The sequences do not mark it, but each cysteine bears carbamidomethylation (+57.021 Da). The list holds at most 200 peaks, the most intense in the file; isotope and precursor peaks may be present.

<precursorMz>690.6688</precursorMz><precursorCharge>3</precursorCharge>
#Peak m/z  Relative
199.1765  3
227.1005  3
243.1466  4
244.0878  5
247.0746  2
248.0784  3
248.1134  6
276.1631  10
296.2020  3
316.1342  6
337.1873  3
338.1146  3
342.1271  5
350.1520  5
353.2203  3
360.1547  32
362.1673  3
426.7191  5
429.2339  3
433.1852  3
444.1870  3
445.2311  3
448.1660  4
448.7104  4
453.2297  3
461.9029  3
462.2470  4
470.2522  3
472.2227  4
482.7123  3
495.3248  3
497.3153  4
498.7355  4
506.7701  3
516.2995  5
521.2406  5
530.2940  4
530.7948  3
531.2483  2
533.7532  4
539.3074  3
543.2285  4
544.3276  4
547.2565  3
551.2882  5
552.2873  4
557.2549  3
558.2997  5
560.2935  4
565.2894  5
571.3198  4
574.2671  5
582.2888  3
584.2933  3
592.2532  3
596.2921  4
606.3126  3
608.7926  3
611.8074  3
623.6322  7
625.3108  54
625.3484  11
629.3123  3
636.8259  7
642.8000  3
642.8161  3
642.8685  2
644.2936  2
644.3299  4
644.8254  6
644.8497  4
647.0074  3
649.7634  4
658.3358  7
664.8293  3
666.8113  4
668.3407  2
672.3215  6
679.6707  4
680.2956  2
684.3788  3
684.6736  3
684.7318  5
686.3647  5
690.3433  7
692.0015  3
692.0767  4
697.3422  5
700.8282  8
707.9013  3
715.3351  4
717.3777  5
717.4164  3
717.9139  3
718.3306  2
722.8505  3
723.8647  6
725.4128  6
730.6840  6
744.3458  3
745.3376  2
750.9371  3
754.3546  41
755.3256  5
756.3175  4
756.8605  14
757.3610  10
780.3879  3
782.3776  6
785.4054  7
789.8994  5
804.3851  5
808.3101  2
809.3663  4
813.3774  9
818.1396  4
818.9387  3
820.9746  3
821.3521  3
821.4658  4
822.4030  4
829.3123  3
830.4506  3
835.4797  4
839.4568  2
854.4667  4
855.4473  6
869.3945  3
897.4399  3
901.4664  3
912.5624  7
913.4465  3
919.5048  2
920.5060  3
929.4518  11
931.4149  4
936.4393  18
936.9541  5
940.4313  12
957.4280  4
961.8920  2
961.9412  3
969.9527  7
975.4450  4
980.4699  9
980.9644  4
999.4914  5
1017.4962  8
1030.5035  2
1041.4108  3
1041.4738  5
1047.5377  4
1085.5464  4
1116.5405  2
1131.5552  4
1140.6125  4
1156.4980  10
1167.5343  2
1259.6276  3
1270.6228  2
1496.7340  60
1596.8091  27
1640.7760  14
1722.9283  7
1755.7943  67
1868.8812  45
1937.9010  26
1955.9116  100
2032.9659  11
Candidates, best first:
* ISIDQLDKDTWEYWTR as its M+1 isotope - probable, 90%
Mods: none
Elemental formula: C94H137N23O30
Theoretical neutral mass: 2067.9902 Da
Explained intensity: 41%
Bonds covered: 13 of 15
Measured neutral mass: 2068.985 Da (M+1 peak)
Labelled peaks: 276.1631 y(2) | 296.2020 b(3)-H2O | 350.1520 YW internal | 429.2339 b(4) | 462.2470 y(3) | 521.2406 y(7)(2+) | 565.2894 b(10)(2+) | 623.6322 y(14)(3+) | 625.3108 y(4) | 642.8000 y(9)(2+) | 658.3358 b(11)(2+) | 722.8505 b(12)(2+) | 754.3546 y(5) | 756.8605 y(11)(2+) | 757.3610 y(11)(2+)+i | 785.4054 b(7) | 804.3851 b(13)(2+) | 869.3945 y(13)-H2O(2+) | 940.4313 y(6) | 969.9527 y(15)-NH3(2+) | 1041.4738 y(7) | 1156.4980 y(8) | 1640.7760 y(12) | 1755.7943 y(13) | 1868.8812 y(14) | 1937.9010 y(15)-H2O | 1955.9116 y(15)

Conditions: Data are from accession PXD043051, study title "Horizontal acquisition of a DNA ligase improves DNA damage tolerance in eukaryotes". Biological source: Adineta vaga. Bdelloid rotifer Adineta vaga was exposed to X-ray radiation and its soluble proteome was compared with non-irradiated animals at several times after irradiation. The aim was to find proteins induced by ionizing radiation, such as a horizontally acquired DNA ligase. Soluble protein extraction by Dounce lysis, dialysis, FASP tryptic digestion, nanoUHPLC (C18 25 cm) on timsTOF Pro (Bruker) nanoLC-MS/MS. Sample conditions: material: whole animal soluble protein extract. Digest: trypsin. Measurements were performed with timsTOF Pro as the instrument.